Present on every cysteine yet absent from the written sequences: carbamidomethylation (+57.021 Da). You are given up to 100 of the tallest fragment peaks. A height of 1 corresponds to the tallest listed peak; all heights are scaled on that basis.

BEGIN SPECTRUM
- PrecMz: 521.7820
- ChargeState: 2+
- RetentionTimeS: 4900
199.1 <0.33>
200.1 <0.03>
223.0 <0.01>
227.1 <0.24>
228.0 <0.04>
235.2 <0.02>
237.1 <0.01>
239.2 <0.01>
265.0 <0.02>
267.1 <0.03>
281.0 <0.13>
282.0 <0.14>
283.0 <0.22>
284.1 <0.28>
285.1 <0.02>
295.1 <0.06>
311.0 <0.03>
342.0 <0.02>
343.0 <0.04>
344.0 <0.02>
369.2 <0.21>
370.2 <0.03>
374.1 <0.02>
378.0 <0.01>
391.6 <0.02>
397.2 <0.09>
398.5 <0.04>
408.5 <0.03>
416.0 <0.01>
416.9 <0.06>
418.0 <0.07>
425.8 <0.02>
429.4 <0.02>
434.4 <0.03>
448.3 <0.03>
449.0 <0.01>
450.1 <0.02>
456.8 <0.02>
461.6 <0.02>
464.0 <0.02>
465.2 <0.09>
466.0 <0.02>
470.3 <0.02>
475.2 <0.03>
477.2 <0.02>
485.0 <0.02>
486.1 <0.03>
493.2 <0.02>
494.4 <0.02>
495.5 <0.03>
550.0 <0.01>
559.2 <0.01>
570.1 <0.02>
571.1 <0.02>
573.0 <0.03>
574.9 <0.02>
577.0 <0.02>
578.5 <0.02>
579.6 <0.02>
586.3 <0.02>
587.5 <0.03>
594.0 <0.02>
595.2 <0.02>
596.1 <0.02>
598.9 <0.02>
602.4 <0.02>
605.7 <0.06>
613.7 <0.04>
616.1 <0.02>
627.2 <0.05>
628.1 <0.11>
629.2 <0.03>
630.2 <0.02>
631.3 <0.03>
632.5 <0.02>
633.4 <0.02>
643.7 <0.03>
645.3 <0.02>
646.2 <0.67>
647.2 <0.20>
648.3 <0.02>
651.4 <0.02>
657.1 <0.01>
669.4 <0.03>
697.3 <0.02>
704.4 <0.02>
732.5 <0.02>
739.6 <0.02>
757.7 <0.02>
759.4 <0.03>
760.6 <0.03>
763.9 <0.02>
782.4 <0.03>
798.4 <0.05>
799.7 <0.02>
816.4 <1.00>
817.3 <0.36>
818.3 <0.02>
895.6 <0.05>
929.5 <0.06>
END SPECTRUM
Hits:
- LLGLPHTYE (99%)
Theoretical neutral mass: 1041.5495 Da
Explained intensity: 59%
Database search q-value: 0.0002
Observed mass: 1041.549 Da
Peak assignments: [(646.2, "y_5"), (759.4, "y_6"), (816.4, "y_7"), (929.5, "y_8"), (465.2, "y_8 2+"), (227.1, "b_2"), (284.1, "b_3"), (397.2, "b_4"), (631.3, "b_6"), (895.6, "b_8"), (798.4, "y_7-H2O"), (199.1, "a_2"), (369.2, "a_4"), (647.2, "y_5 isotope"), (817.3, "y_7 isotope")]

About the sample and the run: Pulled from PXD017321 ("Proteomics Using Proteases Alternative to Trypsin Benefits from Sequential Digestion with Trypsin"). The sample comes from Schizosaccharomyces pombe OY26. The study compares proteases alternative to trypsin (elastase, AspN, GluC, chymotrypsin, proteinase K), alone or in sequential digestion with trypsin, for protein identification and sequence coverage in fission yeast whole cell lysates. The runs deposited here are replicate digests of one lysate with AspN or GluC. Sample details: strain: oy26; material: whole cell lysate; extract: in-gel digest with GluC. The digestion used Glu-C. These are CID spectra acquired on LTQ Orbitrap Elite. Low-resolution MS/MS; allow 0.5 m/z on fragment masses.